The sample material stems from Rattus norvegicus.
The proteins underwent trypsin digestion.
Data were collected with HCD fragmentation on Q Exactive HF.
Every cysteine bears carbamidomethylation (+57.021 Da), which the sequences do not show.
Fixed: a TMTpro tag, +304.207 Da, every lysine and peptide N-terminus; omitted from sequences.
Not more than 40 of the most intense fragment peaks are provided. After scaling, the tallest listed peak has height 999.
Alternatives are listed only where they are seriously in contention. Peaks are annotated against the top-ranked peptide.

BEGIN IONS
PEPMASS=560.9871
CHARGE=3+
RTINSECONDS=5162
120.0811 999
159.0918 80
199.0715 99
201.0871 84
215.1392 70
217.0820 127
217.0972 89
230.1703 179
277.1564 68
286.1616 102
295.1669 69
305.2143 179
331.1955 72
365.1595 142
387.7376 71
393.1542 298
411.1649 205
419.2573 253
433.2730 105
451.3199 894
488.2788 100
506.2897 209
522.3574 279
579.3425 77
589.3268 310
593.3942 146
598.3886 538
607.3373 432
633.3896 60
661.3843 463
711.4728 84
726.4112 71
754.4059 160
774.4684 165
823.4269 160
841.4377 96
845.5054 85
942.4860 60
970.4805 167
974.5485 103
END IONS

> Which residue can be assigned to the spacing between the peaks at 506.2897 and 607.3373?
The observed gap, 101.0476, agrees with the residue mass of threonine (T), 101.0477.

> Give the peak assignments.
451.3199 [y1+] | 598.3886 [y2+] | 711.4728 [y3+] | 419.2573 [b1+] | 506.2897 [b2+] | 607.3373 [b3+] | 754.4059 [b4+] | 841.4377 [b5+] | 970.4805 [b6+] | 488.2788 [b2-H2O+] | 589.3268 [b3-H2O+] | 823.4269 [b5-H2O+] | 579.3425 [a3+] | 726.4112 [a4+] | 942.4860 [a6+] | 199.0715 [int. SE-H2O] | 217.0820 [int. SE] | 120.0811 [immonium F] | 305.2143 [intact tag]

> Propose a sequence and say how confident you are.
NSTFSELFK
Chance of being right: 99%
Probable second peptide in the scan: QEVLAELAAK, charge 3, m/z 560.68; its peaks: 522.3574 [y2+] | 593.3942 [y3+] | 661.3843 [b3+] | 774.4684 [b4+] | 845.5054 [b5+] | 974.5485 [b6+]